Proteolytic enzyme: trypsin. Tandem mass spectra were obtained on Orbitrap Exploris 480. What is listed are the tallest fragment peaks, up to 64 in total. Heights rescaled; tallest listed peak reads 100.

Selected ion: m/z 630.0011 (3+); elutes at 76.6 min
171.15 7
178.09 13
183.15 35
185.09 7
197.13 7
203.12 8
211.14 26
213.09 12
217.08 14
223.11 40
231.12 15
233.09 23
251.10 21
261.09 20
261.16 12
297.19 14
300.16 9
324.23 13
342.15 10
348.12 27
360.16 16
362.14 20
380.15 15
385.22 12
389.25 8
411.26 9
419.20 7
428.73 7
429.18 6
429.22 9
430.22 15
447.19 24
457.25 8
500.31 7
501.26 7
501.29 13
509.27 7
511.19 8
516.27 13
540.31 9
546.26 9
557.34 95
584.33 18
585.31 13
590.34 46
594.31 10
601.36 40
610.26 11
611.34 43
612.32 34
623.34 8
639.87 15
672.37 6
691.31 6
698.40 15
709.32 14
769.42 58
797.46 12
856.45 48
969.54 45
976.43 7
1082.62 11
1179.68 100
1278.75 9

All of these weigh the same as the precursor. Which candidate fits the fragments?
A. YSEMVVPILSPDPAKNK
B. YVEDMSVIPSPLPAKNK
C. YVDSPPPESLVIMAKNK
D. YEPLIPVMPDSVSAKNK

A = YSEMVVPILSPDPAKNK. Match counts for b and y ions: 19 for A, 3 for B, 2 for C and 2 for D.

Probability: 0.99
Ion assignments: 261.16 is y2, 389.25 is y3, 557.34 is y5, 672.37 is y6, 769.42 is y7, 385.22 is y7^2, 856.45 is y8, 428.73 is y8^2, 969.54 is y9, 1082.62 is y10, 1179.68 is y11, 590.34 is y11^2, 1278.75 is y12, 639.87 is y12^2, 251.10 is b2, 380.15 is b3, 511.19 is b4, 610.26 is b5, 709.32 is b6, 540.31 is y5-NH3, 233.09 is b2-H2O, 362.14 is b3-H2O, 691.31 is b6-H2O, 223.11 is a2, 183.15 is internal-PI-CO, 185.09 is internal-SP, 197.13 is internal-VP, 203.12 is internal-MV-CO, 211.14 is internal-PI, 213.09 is internal-PD, 217.08 is internal-SE, 231.12 is internal-MV, 261.09 is internal-EM, 297.19 is internal-PAK, 324.23 is internal-PIL, 342.15 is internal-EMV-H2O, 348.12 is internal-SEM, 360.16 is internal-EMV, 411.26 is internal-PILS, 447.19 is internal-SEMV, 509.27 is internal-PDPAK, 623.34 is internal-PILSPD